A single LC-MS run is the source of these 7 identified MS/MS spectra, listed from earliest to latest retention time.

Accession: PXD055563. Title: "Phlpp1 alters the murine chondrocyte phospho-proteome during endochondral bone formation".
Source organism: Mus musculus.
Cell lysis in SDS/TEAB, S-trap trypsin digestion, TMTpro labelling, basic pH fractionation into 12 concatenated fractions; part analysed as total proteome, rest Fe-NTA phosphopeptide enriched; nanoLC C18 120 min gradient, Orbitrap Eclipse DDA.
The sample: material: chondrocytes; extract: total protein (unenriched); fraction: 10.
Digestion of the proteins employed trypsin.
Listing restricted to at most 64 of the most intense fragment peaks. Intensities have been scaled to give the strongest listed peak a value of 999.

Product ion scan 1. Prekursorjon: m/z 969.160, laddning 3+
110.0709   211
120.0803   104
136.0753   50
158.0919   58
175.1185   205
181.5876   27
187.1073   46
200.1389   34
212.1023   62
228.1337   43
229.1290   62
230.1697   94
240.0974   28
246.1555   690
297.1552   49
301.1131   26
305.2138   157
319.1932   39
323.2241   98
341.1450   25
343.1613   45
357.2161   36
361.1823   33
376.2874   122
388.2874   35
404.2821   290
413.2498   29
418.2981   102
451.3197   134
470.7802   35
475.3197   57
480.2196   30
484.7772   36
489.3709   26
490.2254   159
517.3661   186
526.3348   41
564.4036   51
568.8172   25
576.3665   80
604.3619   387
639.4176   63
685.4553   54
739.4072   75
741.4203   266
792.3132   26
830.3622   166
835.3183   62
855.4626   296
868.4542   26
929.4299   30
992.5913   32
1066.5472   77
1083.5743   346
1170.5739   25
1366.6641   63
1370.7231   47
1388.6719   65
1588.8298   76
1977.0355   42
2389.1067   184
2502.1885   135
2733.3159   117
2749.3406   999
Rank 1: [TMTpro]-VLPAQATEYAFAFIQVPQDEDAR + a sodium ion in place of a proton (+21.982 Da) (site open) (very likely, 90%)
Source protein: Staphylococcal nuclease domain-containing protein 1 (Snd1, Q78PY7)
Fragment matches:
110.0709   211 (?)
120.0803   104 (immonium F)
136.0753   50 (immonium Y)
158.0919   58 (y1-NH3)
175.1185   205 (y1)
181.5876   27 (?)
187.1073   46 (?)
200.1389   34 (?)
212.1023   62 (?)
228.1337   43 (?)
229.1290   62 (y2-NH3)
230.1697   94 (?)
240.0974   28 (?)
246.1555   690 (y2)
297.1552   49 (internal PAQ)
301.1131   26 (?)
305.2138   157 (cleaved tag)
319.1932   39 (?)
323.2241   98 (?)
341.1450   25 (internal PQD)
343.1613   45 (?)
357.2161   36 (?)
361.1823   33 (y3)
376.2874   122 (a1)
388.2874   35 (?)
404.2821   290 (b1)
413.2498   29 (?)
418.2981   102 (?)
451.3197   134 (?)
470.7802   35 (?)
475.3197   57 (?)
480.2196   30 (?)
484.7772   36 (?)
489.3709   26 (a2)
490.2254   159 (y4)
517.3661   186 (b2)
526.3348   41 (?)
564.4036   51 (?)
568.8172   25 (?)
576.3665   80 (?)
604.3619   387 (?)
639.4176   63 (?)
685.4553   54 (b4)
739.4072   75 (?)
741.4203   266 (?)
792.3132   26 (?)
830.3622   166 (y7)
835.3183   62 (?)
855.4626   296 (?)
868.4542   26 (?)
929.4299   30 (y8)
992.5913   32 (?)
1066.5472   77 (?)
1083.5743   346 (?)
1170.5739   25 (y10)
1366.6641   63 (?)
1370.7231   47 (b10)
1388.6719   65 (y12)
1588.8298   76 (b12)
1977.0355   42 (b15)
2389.1067   184 (y21)
2502.1885   135 (y22)
2733.3159   117 (?)
2749.3406   999 (?)

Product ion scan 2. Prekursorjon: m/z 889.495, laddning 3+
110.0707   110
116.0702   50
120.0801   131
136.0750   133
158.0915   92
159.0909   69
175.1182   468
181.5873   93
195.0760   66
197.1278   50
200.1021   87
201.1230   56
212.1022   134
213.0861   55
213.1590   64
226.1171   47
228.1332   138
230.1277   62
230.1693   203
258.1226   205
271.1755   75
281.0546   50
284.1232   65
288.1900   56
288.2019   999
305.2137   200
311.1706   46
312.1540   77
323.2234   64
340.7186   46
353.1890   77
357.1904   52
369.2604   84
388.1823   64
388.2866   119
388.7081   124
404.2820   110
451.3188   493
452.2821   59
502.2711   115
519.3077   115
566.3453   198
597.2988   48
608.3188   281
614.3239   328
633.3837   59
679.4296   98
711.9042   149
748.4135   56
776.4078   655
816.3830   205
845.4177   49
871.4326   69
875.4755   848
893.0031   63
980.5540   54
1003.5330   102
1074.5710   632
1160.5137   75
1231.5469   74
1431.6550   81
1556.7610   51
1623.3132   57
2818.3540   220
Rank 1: [TMTpro]-TSDPAVQAIVLDTASDVLDK[TMTpro] (very likely, 90%)
Modified residues: a TMTpro tag on the N-terminus and a TMTpro tag on K20
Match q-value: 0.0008
Source protein: Talin-1 (Tln1, P26039)
Specificity: one end was not made by the enzyme
Fragment matches:
110.0707   110 (?)
116.0702   50 (?)
120.0801   131 (?)
136.0750   133 (?)
158.0915   92 (?)
159.0909   69 (?)
175.1182   468 (?)
181.5873   93 (?)
195.0760   66 (?)
197.1278   50 (?)
200.1021   87 (?)
201.1230   56 (?)
212.1022   134 (?)
213.0861   55 (?)
213.1590   64 (?)
226.1171   47 (?)
228.1332   138 (?)
230.1277   62 (?)
230.1693   203 (?)
258.1226   205 (?)
271.1755   75 (?)
281.0546   50 (?)
284.1232   65 (internal DPA)
288.1900   56 (?)
288.2019   999 (?)
305.2137   200 (cleaved tag)
311.1706   46 (?)
312.1540   77 (?)
323.2234   64 (?)
340.7186   46 (?)
353.1890   77 (?)
357.1904   52 (?)
369.2604   84 (?)
388.1823   64 (?)
388.2866   119 (?)
388.7081   124 (?)
404.2820   110 (?)
451.3188   493 (y1)
452.2821   59 (?)
502.2711   115 (?)
519.3077   115 (?)
566.3453   198 (y2)
597.2988   48 (?)
608.3188   281 (b3)
614.3239   328 (?)
633.3837   59 (?)
679.4296   98 (y3)
711.9042   149 (?)
748.4135   56 (a5)
776.4078   655 (b5)
816.3830   205 (?)
845.4177   49 (?)
871.4326   69 (?)
875.4755   848 (b6)
893.0031   63 (?)
980.5540   54 (y6)
1003.5330   102 (b7)
1074.5710   632 (b8)
1160.5137   75 (?)
1231.5469   74 (?)
1431.6550   81 (?)
1556.7610   51 (?)
1623.3132   57 (?)
2818.3540   220 (?)

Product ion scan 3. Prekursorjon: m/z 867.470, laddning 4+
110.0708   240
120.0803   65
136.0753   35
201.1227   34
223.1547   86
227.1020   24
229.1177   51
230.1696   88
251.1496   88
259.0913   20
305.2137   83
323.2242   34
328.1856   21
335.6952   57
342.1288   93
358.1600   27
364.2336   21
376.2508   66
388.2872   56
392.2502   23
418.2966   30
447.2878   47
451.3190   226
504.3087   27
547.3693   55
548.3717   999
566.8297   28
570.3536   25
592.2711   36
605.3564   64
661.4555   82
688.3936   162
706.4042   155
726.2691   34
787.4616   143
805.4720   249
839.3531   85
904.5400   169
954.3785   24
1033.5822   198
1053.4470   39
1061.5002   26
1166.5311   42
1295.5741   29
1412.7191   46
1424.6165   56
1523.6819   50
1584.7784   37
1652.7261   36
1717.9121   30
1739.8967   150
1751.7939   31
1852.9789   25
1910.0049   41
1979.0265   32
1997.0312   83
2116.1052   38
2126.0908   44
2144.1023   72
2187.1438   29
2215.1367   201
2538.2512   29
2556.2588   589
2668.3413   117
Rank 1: [TMTpro]-AAGTTVVEVEEIVDIGSFAPEDIHIPK[TMTpro], carrying a sodium ion in place of a proton (+21.982 Da) at an undetermined site (very likely, 90%)
Source protein: Succinyl-CoA:3-ketoacid coenzyme A transferase 1, mitochondrial (Oxct1, Q9D0K2)
Fragment matches:
110.0708   240 (immonium H)
120.0803   65 (immonium F)
136.0753   35 (?)
201.1227   34 (internal TV)
223.1547   86 (internal IH-CO)
227.1020   24 (internal PE)
229.1177   51 (internal VE)
230.1696   88 (?)
251.1496   88 (internal IH)
259.0913   20 (?)
305.2137   83 (cleaved tag)
323.2242   34 (?)
328.1856   21 (internal VVE)
335.6952   57 (?)
342.1288   93 (internal PED)
358.1600   27 (internal EVE)
364.2336   21 (internal IHI)
376.2508   66 (b1)
388.2872   56 (?)
392.2502   23 (?)
418.2966   30 (?)
447.2878   47 (b2)
451.3190   226 (y1)
504.3087   27 (b3)
547.3693   55 (?)
548.3717   999 (y2)
566.8297   28 (?)
570.3536   25 (?)
592.2711   36 (internal PEDIH)
605.3564   64 (b4)
661.4555   82 (y3)
688.3936   162 (b5-H2O)
706.4042   155 (b5)
726.2691   34 (?)
787.4616   143 (b6-H2O)
805.4720   249 (b6)
839.3531   85 (?)
904.5400   169 (b7)
954.3785   24 (?)
1033.5822   198 (b8)
1053.4470   39 (?)
1061.5002   26 (?)
1166.5311   42 (?)
1295.5741   29 (?)
1412.7191   46 (b11)
1424.6165   56 (?)
1523.6819   50 (?)
1584.7784   37 (?)
1652.7261   36 (?)
1717.9121   30 (?)
1739.8967   150 (b14)
1751.7939   31 (?)
1852.9789   25 (b15)
1910.0049   41 (b16)
1979.0265   32 (b17-H2O)
1997.0312   83 (b17)
2116.1052   38 (a18)
2126.0908   44 (b18-H2O)
2144.1023   72 (b18)
2187.1438   29 (a19)
2215.1367   201 (b19)
2538.2512   29 (b22-H2O)
2556.2588   589 (b22)
2668.3413   117 (?)

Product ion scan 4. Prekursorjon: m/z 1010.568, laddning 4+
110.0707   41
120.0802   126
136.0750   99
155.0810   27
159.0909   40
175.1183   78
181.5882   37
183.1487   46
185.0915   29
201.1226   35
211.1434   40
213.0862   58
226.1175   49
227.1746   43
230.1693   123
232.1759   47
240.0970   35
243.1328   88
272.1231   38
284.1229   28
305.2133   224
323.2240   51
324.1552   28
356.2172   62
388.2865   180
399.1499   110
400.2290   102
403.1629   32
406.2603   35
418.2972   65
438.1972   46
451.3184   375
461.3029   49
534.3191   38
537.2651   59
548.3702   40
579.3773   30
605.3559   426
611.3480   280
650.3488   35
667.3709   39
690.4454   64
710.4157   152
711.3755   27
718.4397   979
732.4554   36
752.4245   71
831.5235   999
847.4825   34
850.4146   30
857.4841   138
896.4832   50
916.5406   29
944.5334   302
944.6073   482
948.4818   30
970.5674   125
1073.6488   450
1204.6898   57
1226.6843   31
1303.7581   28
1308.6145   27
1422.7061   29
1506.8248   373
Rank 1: [TMTpro]-TQAILLEMVGDLPDADIK[TMTpro]PPENVLFVC[Carbamidomethyl]K[TMTpro] picked at isotope +1 (near certain, 99%)
Modified residues: a TMTpro tag on the N-terminus, a TMTpro tag on K18, carbamidomethylation on C27 and a TMTpro tag on K28
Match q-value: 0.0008
Source protein: Peptidyl-prolyl cis-trans isomerase-like 4 (Ppil4, Q9CXG3)
Fragment matches:
110.0707   41 (?)
120.0802   126 (immonium F)
136.0750   99 (?)
155.0810   27 (?)
159.0909   40 (?)
175.1183   78 (?)
181.5882   37 (?)
183.1487   46 (internal LP-CO)
185.0915   29 (internal PD-CO)
201.1226   35 (?)
211.1434   40 (internal LP)
213.0862   58 (internal PD)
226.1175   49 (?)
227.1746   43 (internal IL)
230.1693   123 (?)
232.1759   47 (?)
240.0970   35 (?)
243.1328   88 (internal LE)
272.1231   38 (internal VGD)
284.1229   28 (internal PDA)
305.2133   224 (cleaved tag)
323.2240   51 (?)
324.1552   28 (internal PPE)
356.2172   62 (internal LLE)
388.2865   180 (?)
399.1499   110 (internal PDAD)
400.2290   102 (?)
403.1629   32 (internal MVGD)
406.2603   35 (b1)
418.2972   65 (?)
438.1972   46 (internal PPEN)
451.3184   375 (y1)
461.3029   49 (?)
534.3191   38 (b2)
537.2651   59 (internal PPENV)
548.3702   40 (?)
579.3773   30 (?)
605.3559   426 (b3)
611.3480   280 (y2)
650.3488   35 (internal PPENVL)
667.3709   39 (?)
690.4454   64 (a4)
710.4157   152 (y3)
711.3755   27 (?)
718.4397   979 (b4)
732.4554   36 (internal ADIK[TMTpro])
752.4245   71 (?)
831.5235   999 (b5)
847.4825   34 (?)
850.4146   30 (?)
857.4841   138 (y4)
896.4832   50 (?)
916.5406   29 (?)
944.5334   302 (internal PDADIK[TMTpro])
944.6073   482 (b6)
948.4818   30 (?)
970.5674   125 (y5)
1073.6488   450 (b7)
1204.6898   57 (b8)
1226.6843   31 (?)
1303.7581   28 (b9)
1308.6145   27 (?)
1422.7061   29 (?)
1506.8248   373 (y10)

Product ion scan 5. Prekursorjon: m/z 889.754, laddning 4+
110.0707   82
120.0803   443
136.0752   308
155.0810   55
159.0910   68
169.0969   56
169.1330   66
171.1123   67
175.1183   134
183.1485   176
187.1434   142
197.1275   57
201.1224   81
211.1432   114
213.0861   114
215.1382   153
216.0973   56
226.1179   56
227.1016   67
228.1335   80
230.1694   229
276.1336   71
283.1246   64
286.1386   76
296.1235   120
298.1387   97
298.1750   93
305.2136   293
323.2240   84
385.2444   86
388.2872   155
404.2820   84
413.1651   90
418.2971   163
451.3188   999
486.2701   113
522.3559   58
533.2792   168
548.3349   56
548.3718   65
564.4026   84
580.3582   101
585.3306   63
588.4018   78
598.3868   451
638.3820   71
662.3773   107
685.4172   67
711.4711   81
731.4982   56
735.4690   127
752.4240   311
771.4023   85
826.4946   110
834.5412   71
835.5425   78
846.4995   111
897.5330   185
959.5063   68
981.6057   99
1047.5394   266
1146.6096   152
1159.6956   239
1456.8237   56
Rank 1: TIVAINK[TMTpro]DPEAPIFQVADYGIVADLFK[TMTpro] (very likely, 90%)
Modified residues: a TMTpro tag on K7 and a TMTpro tag on K27
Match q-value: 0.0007
Source protein: Electron transfer flavoprotein subunit alpha, mitochondrial (Etfa, Q99LC5)
Fragment matches:
110.0707   82 (?)
120.0803   443 (immonium F)
136.0752   308 (immonium Y)
155.0810   55 (?)
159.0910   68 (?)
169.0969   56 (?)
169.1330   66 (?)
171.1123   67 (?)
175.1183   134 (?)
183.1485   176 (?)
187.1434   142 (a2)
197.1275   57 (b2-H2O)
201.1224   81 (?)
211.1432   114 (?)
213.0861   114 (?)
215.1382   153 (b2)
216.0973   56 (?)
226.1179   56 (?)
227.1016   67 (?)
228.1335   80 (?)
230.1694   229 (?)
276.1336   71 (?)
283.1246   64 (?)
286.1386   76 (internal VAD)
296.1235   120 (?)
298.1387   97 (internal PEA)
298.1750   93 (?)
305.2136   293 (cleaved tag)
323.2240   84 (?)
385.2444   86 (b4)
388.2872   155 (?)
404.2820   84 (?)
413.1651   90 (internal DPEA)
418.2971   163 (?)
451.3188   999 (y1)
486.2701   113 (internal PIFQ)
522.3559   58 (?)
533.2792   168 (?)
548.3349   56 (?)
548.3718   65 (?)
564.4026   84 (?)
580.3582   101 (b8^2)
585.3306   63 (?)
588.4018   78 (?)
598.3868   451 (y2)
638.3820   71 (?)
662.3773   107 (internal NK[TMTpro]D)
685.4172   67 (?)
711.4711   81 (y3)
731.4982   56 (?)
735.4690   127 (?)
752.4240   311 (?)
771.4023   85 (?)
826.4946   110 (y4)
834.5412   71 (?)
835.5425   78 (?)
846.4995   111 (?)
897.5330   185 (y5)
959.5063   68 (?)
981.6057   99 (?)
1047.5394   266 (?)
1146.6096   152 (?)
1159.6956   239 (b8)
1456.8237   56 (b11)

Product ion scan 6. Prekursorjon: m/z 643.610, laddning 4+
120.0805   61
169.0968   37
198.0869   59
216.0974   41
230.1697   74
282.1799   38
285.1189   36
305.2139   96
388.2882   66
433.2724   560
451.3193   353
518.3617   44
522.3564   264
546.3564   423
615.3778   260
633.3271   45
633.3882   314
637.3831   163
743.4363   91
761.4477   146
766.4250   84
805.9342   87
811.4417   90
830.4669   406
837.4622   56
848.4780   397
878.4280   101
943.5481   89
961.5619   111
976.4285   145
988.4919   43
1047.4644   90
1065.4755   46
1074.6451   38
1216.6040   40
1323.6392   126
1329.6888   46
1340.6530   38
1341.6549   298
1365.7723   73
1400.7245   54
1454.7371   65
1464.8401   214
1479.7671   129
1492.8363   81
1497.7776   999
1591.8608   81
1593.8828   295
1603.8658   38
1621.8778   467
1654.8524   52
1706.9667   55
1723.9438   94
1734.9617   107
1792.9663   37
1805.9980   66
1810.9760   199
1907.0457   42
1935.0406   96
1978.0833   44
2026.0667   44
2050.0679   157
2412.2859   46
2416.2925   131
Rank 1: [TMTpro]-QLSQSLLPAIVELAEDAK[TMTpro] + a calcium ion in place of two protons (+37.947 Da) (site open) (very likely, 90%)
Fragment matches:
120.0805   61 (?)
169.0968   37 (internal PA)
198.0869   59 (internal SQ-H2O)
216.0974   41 (internal SQ)
230.1697   74 (?)
282.1799   38 (internal LPA)
285.1189   36 (?)
305.2139   96 (cleaved tag)
388.2882   66 (?)
433.2724   560 (b1)
451.3193   353 (y1)
518.3617   44 (a2)
522.3564   264 (y2)
546.3564   423 (b2)
615.3778   260 (b3-H2O)
633.3271   45 (?)
633.3882   314 (b3)
637.3831   163 (y3)
743.4363   91 (b4-H2O)
761.4477   146 (b4)
766.4250   84 (y4)
805.9342   87 (y12^2)
811.4417   90 (?)
830.4669   406 (b5-H2O)
837.4622   56 (y5)
848.4780   397 (b5)
878.4280   101 (?)
943.5481   89 (b6-H2O)
961.5619   111 (b6)
976.4285   145 (?)
988.4919   43 (?)
1047.4644   90 (?)
1065.4755   46 (?)
1074.6451   38 (b7)
1216.6040   40 (y8)
1323.6392   126 (?)
1329.6888   46 (y9)
1340.6530   38 (?)
1341.6549   298 (?)
1365.7723   73 (?)
1400.7245   54 (y10)
1454.7371   65 (?)
1464.8401   214 (?)
1479.7671   129 (y11-H2O)
1492.8363   81 (?)
1497.7776   999 (y11)
1591.8608   81 (?)
1593.8828   295 (a12)
1603.8658   38 (b12-H2O)
1621.8778   467 (b12)
1654.8524   52 (?)
1706.9667   55 (a13)
1723.9438   94 (y13)
1734.9617   107 (b13)
1792.9663   37 (y14-H2O)
1805.9980   66 (b14)
1810.9760   199 (y14)
1907.0457   42 (a15)
1935.0406   96 (b15)
1978.0833   44 (?)
2026.0667   44 (y16)
2050.0679   157 (b16)
2412.2859   46 (?)
2416.2925   131 (?)

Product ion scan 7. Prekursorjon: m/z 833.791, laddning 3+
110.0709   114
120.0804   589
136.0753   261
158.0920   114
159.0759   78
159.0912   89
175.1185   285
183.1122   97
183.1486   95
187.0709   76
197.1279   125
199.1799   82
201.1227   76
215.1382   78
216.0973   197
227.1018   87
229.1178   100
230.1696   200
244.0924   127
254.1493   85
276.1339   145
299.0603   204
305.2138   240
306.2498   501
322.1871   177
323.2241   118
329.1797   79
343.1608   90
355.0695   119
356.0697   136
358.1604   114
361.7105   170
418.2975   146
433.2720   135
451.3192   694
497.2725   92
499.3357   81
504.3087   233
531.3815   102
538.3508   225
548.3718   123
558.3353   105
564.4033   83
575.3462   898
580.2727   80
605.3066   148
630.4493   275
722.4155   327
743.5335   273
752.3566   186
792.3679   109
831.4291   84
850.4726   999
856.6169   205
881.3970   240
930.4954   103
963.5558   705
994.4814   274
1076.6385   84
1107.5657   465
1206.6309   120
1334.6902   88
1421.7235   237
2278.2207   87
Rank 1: [TMTpro]-QAAFQLISQVILEATEEFR picked at isotope +2 (near certain, 99%)
Modified residues: a TMTpro tag on the N-terminus
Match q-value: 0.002
Source protein: A-kinase anchor protein 1, mitochondrial (Akap1, O08715)
Fragment matches:
110.0709   114 (?)
120.0804   589 (immonium F)
136.0753   261 (?)
158.0920   114 (y1-NH3)
159.0759   78 (?)
159.0912   89 (?)
175.1185   285 (y1)
183.1122   97 (internal IS-H2O)
183.1486   95 (?)
187.0709   76 (?)
197.1279   125 (?)
199.1799   82 (?)
201.1227   76 (internal IS)
215.1382   78 (?)
216.0973   197 (internal SQ)
227.1018   87 (?)
229.1178   100 (?)
230.1696   200 (?)
244.0924   127 (?)
254.1493   85 (?)
276.1339   145 (internal FQ)
299.0603   204 (?)
305.2138   240 (cleaved tag)
306.2498   501 (?)
322.1871   177 (y2)
323.2241   118 (?)
329.1797   79 (internal ISQ)
343.1608   90 (?)
355.0695   119 (?)
356.0697   136 (?)
358.1604   114 (?)
361.7105   170 (?)
418.2975   146 (?)
433.2720   135 (b1)
451.3192   694 (?)
497.2725   92 (?)
499.3357   81 (?)
504.3087   233 (b2)
531.3815   102 (?)
538.3508   225 (?)
548.3718   123 (?)
558.3353   105 (?)
564.4033   83 (?)
575.3462   898 (b3)
580.2727   80 (y4)
605.3066   148 (?)
630.4493   275 (?)
722.4155   327 (b4)
743.5335   273 (?)
752.3566   186 (y6)
792.3679   109 (?)
831.4291   84 (?)
850.4726   999 (b5)
856.6169   205 (?)
881.3970   240 (y7)
930.4954   103 (?)
963.5558   705 (b6)
994.4814   274 (y8)
1076.6385   84 (b7)
1107.5657   465 (y9)
1206.6309   120 (y10)
1334.6902   88 (y11)
1421.7235   237 (y12)
2278.2207   87 (?)